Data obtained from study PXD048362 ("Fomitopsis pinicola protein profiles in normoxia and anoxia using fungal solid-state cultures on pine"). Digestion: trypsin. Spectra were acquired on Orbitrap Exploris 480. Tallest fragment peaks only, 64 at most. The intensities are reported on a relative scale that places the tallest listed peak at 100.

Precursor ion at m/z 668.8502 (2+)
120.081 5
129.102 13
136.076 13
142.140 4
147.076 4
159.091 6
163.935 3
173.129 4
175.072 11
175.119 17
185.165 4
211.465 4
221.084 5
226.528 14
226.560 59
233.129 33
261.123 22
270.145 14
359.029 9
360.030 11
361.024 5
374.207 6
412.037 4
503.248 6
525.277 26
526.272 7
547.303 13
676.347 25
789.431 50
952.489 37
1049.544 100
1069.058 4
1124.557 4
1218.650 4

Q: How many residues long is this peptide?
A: 11 residues long.

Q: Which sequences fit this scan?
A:
1) SSLPYLEC(+57.02)VIR	99%

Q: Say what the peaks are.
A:
m/z 1049.544: y8
m/z 789.431: y6
m/z 952.489: y7
m/z 233.129: int. PY-CO
m/z 525.277: y8++
m/z 676.347: y5
m/z 261.123: int. PY
m/z 175.119: y1
m/z 270.145: b3-H2O
m/z 547.303: y4
m/z 136.076: immonium Y
m/z 175.072: b2
m/z 503.248: int. PYLE
m/z 374.207: int. LPY
m/z 147.076: a2